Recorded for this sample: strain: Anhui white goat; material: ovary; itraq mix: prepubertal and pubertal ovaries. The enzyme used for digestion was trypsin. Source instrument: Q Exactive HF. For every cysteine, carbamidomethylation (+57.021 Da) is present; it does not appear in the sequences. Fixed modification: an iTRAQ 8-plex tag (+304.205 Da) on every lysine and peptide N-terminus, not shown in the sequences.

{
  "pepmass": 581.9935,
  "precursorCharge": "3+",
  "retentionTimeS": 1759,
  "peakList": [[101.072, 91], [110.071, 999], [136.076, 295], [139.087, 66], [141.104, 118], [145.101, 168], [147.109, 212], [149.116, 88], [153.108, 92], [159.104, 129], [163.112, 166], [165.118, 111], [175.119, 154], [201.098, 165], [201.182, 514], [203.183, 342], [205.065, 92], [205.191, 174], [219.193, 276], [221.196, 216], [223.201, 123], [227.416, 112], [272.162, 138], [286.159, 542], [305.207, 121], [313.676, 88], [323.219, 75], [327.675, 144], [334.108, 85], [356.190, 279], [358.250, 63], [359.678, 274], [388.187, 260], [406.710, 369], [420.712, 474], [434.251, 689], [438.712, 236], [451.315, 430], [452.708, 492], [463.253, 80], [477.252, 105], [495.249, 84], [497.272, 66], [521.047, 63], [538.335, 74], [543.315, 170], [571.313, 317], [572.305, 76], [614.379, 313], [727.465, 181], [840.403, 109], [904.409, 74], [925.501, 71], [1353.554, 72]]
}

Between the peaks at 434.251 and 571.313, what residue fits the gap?
The gap equals 137.062 and corresponds to histidine (H), which has a residue mass of 137.059.

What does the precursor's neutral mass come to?
With 1.00728 as the proton mass, (m/z − 1.00728) × 3 = 1742.959 Da.

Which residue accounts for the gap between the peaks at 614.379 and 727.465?
The match is leucine or isoleucine (L/I): gap 113.086, residue mass 113.084.

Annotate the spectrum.
y1+ (451.315) | y2+ (614.379) | y3+ (727.465) | b1+ (434.251) | b2+ (571.313) | b2++ (286.159) | b3++ (359.678) | b4++ (388.187) | b5+ (904.409) | b5++ (452.708) | a2+ (543.315) | M[Oxidation]G internal (205.065) | M[Oxidation]GE internal (334.108) | immonium H (110.071) | immonium Y (136.076)

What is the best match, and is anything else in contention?
EHM[Oxidation]GEILYK
Confidence: 0.90
Competing matches: none close

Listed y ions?
y1, y2 and y3.

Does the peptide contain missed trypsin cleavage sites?
No site was missed.

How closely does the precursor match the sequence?
The calculated m/z comes out at 581.9902, for an error of +5.7 ppm.

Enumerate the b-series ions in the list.
b1, b2, b3, b4 and b5.